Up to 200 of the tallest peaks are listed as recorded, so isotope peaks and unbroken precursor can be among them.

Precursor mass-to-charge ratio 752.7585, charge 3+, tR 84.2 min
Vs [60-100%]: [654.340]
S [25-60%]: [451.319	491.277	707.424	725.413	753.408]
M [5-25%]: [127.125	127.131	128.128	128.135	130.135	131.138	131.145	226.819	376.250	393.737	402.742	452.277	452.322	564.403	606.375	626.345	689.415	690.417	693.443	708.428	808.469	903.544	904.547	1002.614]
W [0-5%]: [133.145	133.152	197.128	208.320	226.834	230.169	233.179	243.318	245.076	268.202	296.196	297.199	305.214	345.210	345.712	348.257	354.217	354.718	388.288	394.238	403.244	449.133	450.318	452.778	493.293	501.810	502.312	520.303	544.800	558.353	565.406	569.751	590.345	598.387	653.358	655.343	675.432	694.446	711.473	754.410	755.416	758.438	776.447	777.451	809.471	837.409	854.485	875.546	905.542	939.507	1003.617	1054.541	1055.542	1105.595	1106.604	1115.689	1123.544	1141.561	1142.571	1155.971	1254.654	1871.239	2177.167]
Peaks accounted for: 451.319 = y1 +K[TMTpro]; 564.403 = y2 +I; 693.443 = y3 +E; 808.469 = y4 +D; 939.507 = y5 +M; 1054.541 = y6 +N[Deamidated]; 1141.561 = y7 +S; 1254.654 = y8 +I; 493.293 = b2 +[TMTpro]-ST; 606.375 = b3 +L; 707.424 = b4 +T; 903.544 = b6 +PV; 1002.614 = b7 +V; 1115.689 = b8 +I; 675.432 = y3-18; 689.415 = b4-18; 875.546 = a6; 296.196 = internal PVV; 449.133 = internal SN[Deamidated]MD; 305.214 = intact tag; 127.125 = tag reporter; 127.131 = tag reporter; 128.128 = tag reporter; 128.135 = tag reporter; 130.135 = tag reporter; 131.138 = tag reporter; 131.145 = tag reporter; 133.145 = tag reporter; 133.152 = tag reporter; 297.199 = internal PVV 13C; 452.322 = y1 13C; 565.406 = y2 13C; 690.417 = b4-18 13C; 694.446 = y3 13C; 708.428 = b4 13C; 809.471 = y4 13C; 904.547 = b6 13C; 905.542 = b6 13C2; 1003.617 = b7 13C; 1055.542 = y6 13C; 1142.571 = y7 13C
Proposed sequence: [TMTpro]-STLTPVVISN[Deamidated]MDEIK[TMTpro] (prob. 0.99)
Mods: a TMTpro tag on the N-terminus, deamidation on N10 and a TMTpro tag on K15; Formula: C87[13C]14H172N18[15N]4O32S; Calculated mass: 2255.2580 Da; Error: -1.9 ppm; Matched intensity: 40%; Measured neutral mass: 2255.254 Da; Residues whose order the peaks leave open: S1-T2, P5-V6

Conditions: The peptides result from digestion with trypsin. The experiment used Orbitrap Fusion Lumos as its mass spectrometer.